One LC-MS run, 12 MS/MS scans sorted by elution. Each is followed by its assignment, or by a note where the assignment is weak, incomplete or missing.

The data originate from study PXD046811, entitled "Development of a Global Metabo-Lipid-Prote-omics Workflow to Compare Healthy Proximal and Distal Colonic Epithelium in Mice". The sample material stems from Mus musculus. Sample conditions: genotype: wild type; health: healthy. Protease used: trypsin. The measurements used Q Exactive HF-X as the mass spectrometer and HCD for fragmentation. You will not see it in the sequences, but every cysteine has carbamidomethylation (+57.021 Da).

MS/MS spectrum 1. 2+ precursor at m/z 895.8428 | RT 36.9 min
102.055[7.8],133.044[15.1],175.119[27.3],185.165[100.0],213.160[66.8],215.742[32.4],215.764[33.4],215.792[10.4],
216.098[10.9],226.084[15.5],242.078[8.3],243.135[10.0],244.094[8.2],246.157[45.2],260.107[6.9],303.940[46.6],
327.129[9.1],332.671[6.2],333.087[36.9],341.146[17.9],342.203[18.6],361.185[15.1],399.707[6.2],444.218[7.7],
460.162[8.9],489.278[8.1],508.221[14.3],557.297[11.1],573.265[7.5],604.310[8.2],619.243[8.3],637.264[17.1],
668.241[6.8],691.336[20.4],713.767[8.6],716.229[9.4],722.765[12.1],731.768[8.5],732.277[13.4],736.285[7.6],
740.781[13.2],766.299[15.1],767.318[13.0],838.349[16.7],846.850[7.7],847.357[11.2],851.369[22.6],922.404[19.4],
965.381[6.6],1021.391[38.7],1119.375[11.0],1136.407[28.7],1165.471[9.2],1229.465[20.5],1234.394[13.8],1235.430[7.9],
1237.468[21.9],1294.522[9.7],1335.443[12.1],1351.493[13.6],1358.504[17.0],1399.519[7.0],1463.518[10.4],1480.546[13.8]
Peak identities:
m/z 185.165: a2
m/z 213.160: b2
m/z 246.157: y2
m/z 1021.391: y9-H3PO4
m/z 1136.407: b10-H2O
m/z 175.119: y1
m/z 1237.468: y11-H3PO4
m/z 342.203: b3
m/z 637.264: y5
m/z 226.084: int(EN-H2O)
m/z 766.299: y6
m/z 361.185: y3
m/z 508.221: y4
m/z 1234.394: y10
m/z 1480.546: y13-H3PO4
m/z 1351.493: y12-H3PO4
m/z 740.781: y13-H3PO4^2
m/z 1335.443: y11
m/z 847.357: prec-H3PO4^2 13C
m/z 557.297: b5
m/z 1119.375: y9
m/z 216.098: int(NT)
m/z 243.135: int(IE)
m/z 244.094: int(EN)
m/z 102.055: E immonium
m/z 444.218: y4-CH4SO
m/z 846.850: prec-H3PO4^2
m/z 573.265: y5-CH4SO
Shortlist:
1) VIENTDGS[+79.9663]EEEM[+15.9949]DAR | high, 95%

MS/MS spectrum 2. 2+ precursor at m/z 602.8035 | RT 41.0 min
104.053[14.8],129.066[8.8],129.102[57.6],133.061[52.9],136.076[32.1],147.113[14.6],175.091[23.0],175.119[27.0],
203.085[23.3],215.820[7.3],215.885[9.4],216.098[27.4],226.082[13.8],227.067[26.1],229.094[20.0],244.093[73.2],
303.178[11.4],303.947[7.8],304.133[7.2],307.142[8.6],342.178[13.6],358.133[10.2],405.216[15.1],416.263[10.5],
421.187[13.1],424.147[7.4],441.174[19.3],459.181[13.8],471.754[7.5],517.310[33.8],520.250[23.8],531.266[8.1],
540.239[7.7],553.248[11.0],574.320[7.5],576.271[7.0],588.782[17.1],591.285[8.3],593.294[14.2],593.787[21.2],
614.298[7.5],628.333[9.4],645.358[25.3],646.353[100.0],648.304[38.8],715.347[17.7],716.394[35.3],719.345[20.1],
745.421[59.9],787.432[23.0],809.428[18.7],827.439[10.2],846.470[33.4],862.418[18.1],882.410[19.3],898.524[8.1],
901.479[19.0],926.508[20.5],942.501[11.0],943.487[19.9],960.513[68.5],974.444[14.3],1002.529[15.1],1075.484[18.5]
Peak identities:
m/z 129.102: y1-H2O
m/z 716.394: y7
m/z 645.358: y6
m/z 203.085: b2
m/z 787.432: y8
m/z 175.091: a2
m/z 901.479: y9
m/z 1002.529: y10
m/z 104.053: M immonium
m/z 147.113: y1
m/z 628.333: y6-NH3
m/z 574.320: y5
m/z 304.133: b3
Shortlist:
1) MATNAAAQN[+0.9840]AIK | high, 85%
2) MATNAAAQ[+0.9840]NAIK | very low, 10%
Probable second peptide in the scan: DQNTVETLQR (2+), giving y1 175.119, b2 244.093, y2 303.178, y3 416.263, b4 459.181, y4 517.310, y5 646.353, y6 745.421, y7 846.470, y8 960.513

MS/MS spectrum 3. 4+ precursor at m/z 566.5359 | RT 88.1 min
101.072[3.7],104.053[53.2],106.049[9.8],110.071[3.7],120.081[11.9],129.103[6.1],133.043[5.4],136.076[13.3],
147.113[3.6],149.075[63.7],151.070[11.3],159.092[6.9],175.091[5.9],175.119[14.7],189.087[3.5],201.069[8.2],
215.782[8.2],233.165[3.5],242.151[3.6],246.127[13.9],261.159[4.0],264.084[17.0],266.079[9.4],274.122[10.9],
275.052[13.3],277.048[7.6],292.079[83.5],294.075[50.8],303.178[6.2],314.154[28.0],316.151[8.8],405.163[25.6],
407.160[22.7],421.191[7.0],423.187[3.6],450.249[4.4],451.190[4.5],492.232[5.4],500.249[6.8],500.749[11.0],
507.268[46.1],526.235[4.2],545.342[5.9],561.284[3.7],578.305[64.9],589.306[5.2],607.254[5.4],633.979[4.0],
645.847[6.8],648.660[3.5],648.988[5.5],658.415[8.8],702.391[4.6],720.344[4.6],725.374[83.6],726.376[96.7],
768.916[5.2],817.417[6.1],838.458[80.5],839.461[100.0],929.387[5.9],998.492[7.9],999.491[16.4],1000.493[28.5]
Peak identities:
m/z 175.119: y1
m/z 120.081: F immonium
m/z 645.847: y10^2
m/z 817.417: y13^2
m/z 589.306: y9^2
m/z 702.391: y11^2
m/z 101.072: Q immonium
m/z 189.087: b2
Shortlist:
1) STLQEAN[+0.9840]DILNNLKDFDRR | low, 55%

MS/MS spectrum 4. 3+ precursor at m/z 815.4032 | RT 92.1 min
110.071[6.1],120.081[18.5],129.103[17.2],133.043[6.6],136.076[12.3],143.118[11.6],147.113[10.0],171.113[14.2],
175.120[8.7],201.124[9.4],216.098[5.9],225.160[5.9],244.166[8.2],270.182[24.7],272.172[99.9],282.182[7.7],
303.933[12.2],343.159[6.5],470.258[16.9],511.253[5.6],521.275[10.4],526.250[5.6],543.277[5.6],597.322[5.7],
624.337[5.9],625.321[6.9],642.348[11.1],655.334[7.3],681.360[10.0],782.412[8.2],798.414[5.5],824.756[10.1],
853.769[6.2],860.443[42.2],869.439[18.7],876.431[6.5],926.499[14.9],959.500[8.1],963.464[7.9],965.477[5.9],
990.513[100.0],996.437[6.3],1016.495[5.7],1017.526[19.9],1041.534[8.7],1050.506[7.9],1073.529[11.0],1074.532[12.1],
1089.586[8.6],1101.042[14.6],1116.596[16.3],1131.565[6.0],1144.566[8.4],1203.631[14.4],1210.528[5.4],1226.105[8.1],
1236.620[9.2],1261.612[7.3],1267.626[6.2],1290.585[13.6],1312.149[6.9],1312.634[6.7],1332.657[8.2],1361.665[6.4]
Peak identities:
m/z 869.439: y9
m/z 120.081: F immonium
m/z 129.103: y1-H2O
m/z 1290.585: y13
m/z 136.076: Y immonium
m/z 1074.532: y11 13C
m/z 1073.529: y11
m/z 521.275: b10^2
m/z 147.113: y1
m/z 681.360: y7
m/z 1041.534: b10
m/z 782.412: y8
m/z 133.043: C(cam) immonium
m/z 216.098: b3
m/z 624.337: y6
m/z 597.322: b12-H2O^2
m/z 1016.495: y10
Shortlist:
1) GASPLDKVCLIGCGFSTGYGSAVK | high, 90%

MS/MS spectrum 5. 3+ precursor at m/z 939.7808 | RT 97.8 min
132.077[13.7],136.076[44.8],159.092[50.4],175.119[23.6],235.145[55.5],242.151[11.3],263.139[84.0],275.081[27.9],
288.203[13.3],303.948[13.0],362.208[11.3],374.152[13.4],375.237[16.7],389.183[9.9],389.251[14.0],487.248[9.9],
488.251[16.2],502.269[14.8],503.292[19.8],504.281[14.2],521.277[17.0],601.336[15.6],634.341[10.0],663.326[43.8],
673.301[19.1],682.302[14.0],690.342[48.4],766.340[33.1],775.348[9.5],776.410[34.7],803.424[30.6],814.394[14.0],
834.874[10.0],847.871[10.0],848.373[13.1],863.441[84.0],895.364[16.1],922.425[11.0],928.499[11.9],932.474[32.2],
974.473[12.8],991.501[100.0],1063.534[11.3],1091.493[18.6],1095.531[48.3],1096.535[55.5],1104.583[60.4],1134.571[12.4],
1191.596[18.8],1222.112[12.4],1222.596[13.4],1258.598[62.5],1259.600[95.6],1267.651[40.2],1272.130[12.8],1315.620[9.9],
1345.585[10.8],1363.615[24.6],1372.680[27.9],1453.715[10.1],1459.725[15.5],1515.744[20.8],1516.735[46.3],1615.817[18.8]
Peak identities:
m/z 991.501: y8
m/z 863.441: y7
m/z 1104.583: y9
m/z 159.092: W immonium
m/z 136.076: Y immonium
m/z 663.326: y5
m/z 1267.651: y10
m/z 776.410: y6
m/z 766.340: b13-H2O^2
m/z 275.081: b2
m/z 1363.615: b12
m/z 175.119: y1
m/z 503.292: y4
m/z 673.301: b12-H2O^2
m/z 1091.493: b9
m/z 375.237: y3
m/z 895.364: b7
m/z 682.302: b12^2
m/z 374.152: b3
m/z 288.203: y2
m/z 848.373: b14-NH3^2
m/z 974.473: y8-NH3
m/z 1222.112: y20^2
m/z 242.151: int(IQ)
m/z 1345.585: b12-H2O
m/z 1453.715: y11
m/z 847.871: b14-H2O^2
m/z 487.248: y8-H2O^2
m/z 775.348: b13^2
Shortlist:
1) NCVSYRDPVNGTWYIQSLCQSLR selected as M+1 | very high, 98%

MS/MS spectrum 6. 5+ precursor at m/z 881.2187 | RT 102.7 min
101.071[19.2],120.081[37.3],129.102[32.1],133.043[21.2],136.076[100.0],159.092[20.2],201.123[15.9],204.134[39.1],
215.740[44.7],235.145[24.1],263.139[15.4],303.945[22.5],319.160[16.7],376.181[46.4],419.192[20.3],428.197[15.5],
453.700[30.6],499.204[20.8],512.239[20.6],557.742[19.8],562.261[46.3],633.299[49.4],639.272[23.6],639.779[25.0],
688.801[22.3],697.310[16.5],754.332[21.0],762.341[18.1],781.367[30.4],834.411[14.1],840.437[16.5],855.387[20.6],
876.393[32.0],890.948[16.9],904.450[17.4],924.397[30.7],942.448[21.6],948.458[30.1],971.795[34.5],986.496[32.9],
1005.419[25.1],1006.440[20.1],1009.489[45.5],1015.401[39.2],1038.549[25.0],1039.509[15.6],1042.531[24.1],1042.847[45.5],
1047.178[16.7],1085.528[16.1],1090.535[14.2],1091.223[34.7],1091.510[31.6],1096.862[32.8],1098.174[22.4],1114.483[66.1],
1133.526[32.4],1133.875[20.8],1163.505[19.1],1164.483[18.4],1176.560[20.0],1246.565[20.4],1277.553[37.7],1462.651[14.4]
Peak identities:
m/z 136.076: Y immonium
m/z 1114.483: b9
m/z 633.299: y6
m/z 376.181: y4
m/z 562.261: y5
m/z 1009.489: y27^3
m/z 1015.401: b8
m/z 204.134: y2
m/z 1277.553: b10
m/z 120.081: F immonium
m/z 971.795: y26^3
m/z 986.496: y17^2
m/z 1096.862: y29^3
m/z 129.102: y1-H2O
m/z 876.393: y8
m/z 1005.419: y9
m/z 639.779: b10^2 13C
m/z 235.145: int(VY-CO)
m/z 639.272: b10^2
m/z 688.801: b11^2
m/z 133.043: C(cam) immonium
m/z 754.332: b6
m/z 499.204: b8-H2O^2
m/z 855.387: b7
m/z 1246.565: y11
m/z 419.192: b7-H2O^2
m/z 159.092: W immonium
m/z 557.742: b9^2
m/z 101.071: Q immonium
m/z 762.341: y7
m/z 319.160: y3
m/z 697.310: b5
m/z 201.123: int(TV)
m/z 428.197: b7^2
m/z 263.139: int(VY)
m/z 1090.535: b28^3
Shortlist:
1) RFDFMGTCVYVLAQTCGNRPGLHQFTVLQENEAWGN[+0.9840]GK | very high, 98%

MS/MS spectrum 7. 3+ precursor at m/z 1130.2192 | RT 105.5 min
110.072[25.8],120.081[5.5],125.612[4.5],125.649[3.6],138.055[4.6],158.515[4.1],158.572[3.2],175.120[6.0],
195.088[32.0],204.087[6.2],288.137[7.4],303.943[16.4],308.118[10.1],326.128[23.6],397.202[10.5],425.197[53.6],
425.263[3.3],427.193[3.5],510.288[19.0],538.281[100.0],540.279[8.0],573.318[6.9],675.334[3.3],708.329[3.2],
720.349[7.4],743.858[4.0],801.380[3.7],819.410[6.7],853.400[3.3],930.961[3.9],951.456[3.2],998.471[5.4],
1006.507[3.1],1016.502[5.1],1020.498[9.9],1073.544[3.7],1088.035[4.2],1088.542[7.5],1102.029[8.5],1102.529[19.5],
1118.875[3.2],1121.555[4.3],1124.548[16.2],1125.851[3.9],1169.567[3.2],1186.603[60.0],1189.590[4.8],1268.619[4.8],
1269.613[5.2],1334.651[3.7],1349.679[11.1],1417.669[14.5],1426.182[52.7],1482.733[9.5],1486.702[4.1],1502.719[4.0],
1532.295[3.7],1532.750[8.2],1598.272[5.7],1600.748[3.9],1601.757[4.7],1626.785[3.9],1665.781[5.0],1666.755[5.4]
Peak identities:
m/z 538.281: b5
m/z 1186.603: y11
m/z 425.197: b4
m/z 1426.182: y25^2
m/z 195.088: b2
m/z 110.072: H immonium
m/z 326.128: b3
m/z 1102.529: b19^2 13C
m/z 510.288: a5
m/z 1124.548: prec-NH3^3
m/z 1417.669: y25-NH3^2
m/z 1349.679: y12
m/z 397.202: a4
m/z 308.118: b3-H2O
m/z 1020.498: b18^2
m/z 1482.733: y26^2
m/z 1102.029: b19^2
m/z 720.349: y6
m/z 288.137: int(GMV)
m/z 819.410: y7
m/z 175.120: y1
m/z 120.081: F immonium
m/z 998.471: b9-H2O
m/z 1016.502: y18^2
m/z 1268.619: y22^2
m/z 1601.757: y14
m/z 1121.555: y20-NH3^2
m/z 1486.702: y13
m/z 743.858: y13^2
m/z 801.380: y14^2
m/z 675.334: y12^2
m/z 853.400: b8
m/z 1169.567: y11-NH3
Shortlist:
1) HGMVIPSMYNNLGLFIN[+0.9840]HYPNGVVTVNCAR | moderate, 65%
2) HGMVIPSMYNN[+0.9840]LGLFINHYPNGVVTVNCAR | very low, 10%
3) HGMVIPSMYN[+0.9840]NLGLFINHYPNGVVTVNCAR | very low, 10%

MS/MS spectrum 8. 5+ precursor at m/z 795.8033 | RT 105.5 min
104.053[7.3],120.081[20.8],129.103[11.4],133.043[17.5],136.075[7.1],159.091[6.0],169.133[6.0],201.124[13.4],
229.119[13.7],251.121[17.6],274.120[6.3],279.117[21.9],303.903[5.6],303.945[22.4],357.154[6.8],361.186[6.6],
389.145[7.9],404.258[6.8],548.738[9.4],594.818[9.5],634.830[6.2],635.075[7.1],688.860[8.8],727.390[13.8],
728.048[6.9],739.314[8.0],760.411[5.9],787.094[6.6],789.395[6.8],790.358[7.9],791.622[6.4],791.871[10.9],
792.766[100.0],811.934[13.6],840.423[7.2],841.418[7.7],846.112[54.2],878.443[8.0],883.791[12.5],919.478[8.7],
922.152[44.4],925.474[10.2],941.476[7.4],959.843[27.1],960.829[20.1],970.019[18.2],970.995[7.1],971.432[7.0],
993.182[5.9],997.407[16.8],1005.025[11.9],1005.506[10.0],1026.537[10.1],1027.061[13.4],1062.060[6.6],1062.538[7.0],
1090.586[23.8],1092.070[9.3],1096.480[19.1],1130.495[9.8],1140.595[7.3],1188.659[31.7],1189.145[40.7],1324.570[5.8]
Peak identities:
m/z 792.766: y21^3
m/z 846.112: y22^3
m/z 922.152: y24^3
m/z 1188.659: y21^2
m/z 959.843: y25^3
m/z 1090.586: y19^2
m/z 279.117: b2
m/z 120.081: F immonium
m/z 1096.480: b10
m/z 970.019: y16^2
m/z 251.121: a2
m/z 133.043: C(cam) immonium
m/z 997.407: b9
m/z 727.390: y19^3
m/z 229.119: int(ID)
m/z 811.934: y13^2
m/z 201.124: int(LS)
m/z 883.791: y23^3
m/z 129.103: y1-H2O
m/z 1026.537: y17^2
m/z 919.478: y15^2
m/z 739.314: b6
m/z 104.053: M immonium
m/z 136.075: Y immonium
m/z 404.258: y3
m/z 1062.060: y18^2
m/z 274.120: int(IC)
m/z 159.091: W immonium
m/z 760.411: y20^3
m/z 1324.570: b12
Shortlist:
1) MFMSELSGNVIDICPVGALTSKPYAFTARPWETRK selected as M+2 | high, 90%

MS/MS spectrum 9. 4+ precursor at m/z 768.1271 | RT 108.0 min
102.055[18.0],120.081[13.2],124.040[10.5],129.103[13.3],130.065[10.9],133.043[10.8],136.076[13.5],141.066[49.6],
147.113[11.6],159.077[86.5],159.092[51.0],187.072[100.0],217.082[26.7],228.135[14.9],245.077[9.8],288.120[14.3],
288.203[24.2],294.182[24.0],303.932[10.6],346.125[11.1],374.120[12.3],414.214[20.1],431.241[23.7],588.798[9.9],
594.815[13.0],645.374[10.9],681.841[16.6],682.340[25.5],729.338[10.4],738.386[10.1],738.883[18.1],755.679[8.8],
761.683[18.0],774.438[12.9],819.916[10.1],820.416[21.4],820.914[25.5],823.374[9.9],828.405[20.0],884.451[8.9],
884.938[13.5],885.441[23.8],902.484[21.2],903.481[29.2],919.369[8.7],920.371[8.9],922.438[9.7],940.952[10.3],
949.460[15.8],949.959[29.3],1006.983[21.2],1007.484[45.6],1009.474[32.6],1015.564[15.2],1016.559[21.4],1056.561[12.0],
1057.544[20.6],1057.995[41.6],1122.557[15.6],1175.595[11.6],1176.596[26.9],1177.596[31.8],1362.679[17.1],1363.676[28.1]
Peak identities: none
Shortlist: unidentified

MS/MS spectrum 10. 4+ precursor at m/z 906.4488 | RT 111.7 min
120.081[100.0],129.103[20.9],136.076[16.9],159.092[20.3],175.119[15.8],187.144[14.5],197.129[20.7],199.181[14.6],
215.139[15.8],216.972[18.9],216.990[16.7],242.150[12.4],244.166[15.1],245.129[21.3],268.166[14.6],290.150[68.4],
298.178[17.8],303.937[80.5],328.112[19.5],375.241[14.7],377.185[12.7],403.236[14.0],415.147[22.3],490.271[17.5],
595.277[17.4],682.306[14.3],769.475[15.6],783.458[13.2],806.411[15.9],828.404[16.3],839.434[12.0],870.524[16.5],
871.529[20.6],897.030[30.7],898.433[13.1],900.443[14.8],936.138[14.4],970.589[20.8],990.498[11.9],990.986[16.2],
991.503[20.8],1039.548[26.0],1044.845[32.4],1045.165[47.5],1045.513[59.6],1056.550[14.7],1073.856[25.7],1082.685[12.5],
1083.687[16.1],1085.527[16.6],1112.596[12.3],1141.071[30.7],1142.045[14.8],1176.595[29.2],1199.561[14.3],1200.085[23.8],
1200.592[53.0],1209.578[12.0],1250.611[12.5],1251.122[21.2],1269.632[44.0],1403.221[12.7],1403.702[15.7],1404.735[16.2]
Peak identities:
m/z 120.081: F immonium
m/z 290.150: b3
m/z 1269.632: y23^2
m/z 1044.845: y29^3
m/z 1141.071: y21^2
m/z 1176.595: y22^2
m/z 1073.856: y30^3
m/z 415.147: int(SPDD)
m/z 129.103: y1-H2O
m/z 159.092: W immonium
m/z 328.112: int(PDD)
m/z 298.178: int(LSP)
m/z 490.271: b5
m/z 244.166: y2
m/z 375.241: a4
m/z 268.166: int(PAV)
m/z 403.236: b4
m/z 1403.221: y26^2
m/z 242.150: int(AGL)
m/z 839.434: y15^2
m/z 990.498: y18^2
Shortlist:
1) AAFLSPDDPAVWAGLMAACHADDKLALLNNTQPK selected as M+1 | high, 90%

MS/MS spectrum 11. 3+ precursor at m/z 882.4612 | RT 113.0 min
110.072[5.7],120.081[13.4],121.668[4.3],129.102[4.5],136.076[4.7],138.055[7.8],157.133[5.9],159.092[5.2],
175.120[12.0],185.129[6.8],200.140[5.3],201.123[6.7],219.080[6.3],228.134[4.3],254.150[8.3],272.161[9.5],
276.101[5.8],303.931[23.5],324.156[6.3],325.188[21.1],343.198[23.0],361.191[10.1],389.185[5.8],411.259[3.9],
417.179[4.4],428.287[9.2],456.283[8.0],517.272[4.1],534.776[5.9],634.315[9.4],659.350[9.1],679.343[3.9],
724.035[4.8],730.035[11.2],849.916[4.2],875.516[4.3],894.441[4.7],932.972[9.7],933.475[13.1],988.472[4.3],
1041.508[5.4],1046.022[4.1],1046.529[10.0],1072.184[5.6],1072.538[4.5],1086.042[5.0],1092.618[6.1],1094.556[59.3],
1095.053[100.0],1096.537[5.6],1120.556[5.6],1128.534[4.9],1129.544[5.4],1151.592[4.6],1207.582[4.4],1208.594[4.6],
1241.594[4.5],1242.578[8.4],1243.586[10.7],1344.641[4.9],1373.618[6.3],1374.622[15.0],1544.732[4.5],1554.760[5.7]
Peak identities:
m/z 1095.053: y19^2 13C
m/z 1094.556: y19^2
m/z 343.198: b4
m/z 325.188: b4-H2O
m/z 120.081: F immonium
m/z 933.475: y16^2 13C
m/z 175.120: y1
m/z 1046.529: y18^2 13C
m/z 932.972: y16^2
m/z 272.161: b3
m/z 428.287: a5
m/z 254.150: b3-H2O
m/z 456.283: b5
m/z 185.129: b2
m/z 324.156: int(PPE)
m/z 157.133: a2
m/z 110.072: H immonium
m/z 1554.760: y12
m/z 1120.556: y8
m/z 159.092: W immonium
m/z 1086.042: y19-NH3^2
m/z 1344.641: y10
m/z 1208.594: y9 13C
m/z 1207.582: y9
m/z 1046.022: y18^2
Shortlist:
1) ALSALPPEPGGVPLHSPWTFWLDR selected as M+2 | high, 90%

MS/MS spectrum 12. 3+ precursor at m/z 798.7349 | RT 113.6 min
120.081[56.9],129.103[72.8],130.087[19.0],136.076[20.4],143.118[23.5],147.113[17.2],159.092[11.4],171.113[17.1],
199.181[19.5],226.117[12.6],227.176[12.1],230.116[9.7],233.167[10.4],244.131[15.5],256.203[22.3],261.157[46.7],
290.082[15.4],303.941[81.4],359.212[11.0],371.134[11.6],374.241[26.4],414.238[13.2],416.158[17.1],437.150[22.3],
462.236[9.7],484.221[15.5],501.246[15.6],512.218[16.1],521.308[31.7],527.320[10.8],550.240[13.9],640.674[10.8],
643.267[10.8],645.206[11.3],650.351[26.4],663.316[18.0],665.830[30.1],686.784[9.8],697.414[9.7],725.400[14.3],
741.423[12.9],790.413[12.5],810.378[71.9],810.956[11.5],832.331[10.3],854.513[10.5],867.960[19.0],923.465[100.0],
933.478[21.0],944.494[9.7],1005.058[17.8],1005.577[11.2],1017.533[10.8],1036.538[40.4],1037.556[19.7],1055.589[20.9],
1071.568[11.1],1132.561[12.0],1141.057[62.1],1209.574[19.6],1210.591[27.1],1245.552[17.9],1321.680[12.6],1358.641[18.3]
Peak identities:
m/z 923.465: y7
m/z 129.103: y1-H2O
m/z 810.378: y6
m/z 1141.057: y20^2
m/z 120.081: F immonium
m/z 261.157: y2
m/z 1036.538: y8
m/z 521.308: y4
m/z 374.241: y3
m/z 650.351: y5
m/z 143.118: a2
m/z 437.150: int(CEF)
m/z 933.478: y16^2
m/z 199.181: int(II-CO)
m/z 867.960: y15^2
m/z 130.087: y1-NH3
m/z 1358.641: b13
m/z 1245.552: b12
m/z 147.113: y1
m/z 171.113: b2
m/z 416.158: int(GN[-17.0265]NF)
m/z 512.218: b5-NH3
m/z 244.131: y2-NH3
m/z 290.082: int(CE)
m/z 725.400: y12^2
m/z 414.238: int(DGLK)
m/z 1321.680: y11
m/z 227.176: int(II)
m/z 832.331: b8
m/z 462.236: y7^2
Shortlist:
1) IGN[-17.0265]NFMDGLKDGIILCEFINK | very low, 35%
2) IGNN[-17.0265]FMDGLKDGIILCEFINK | very low, 35%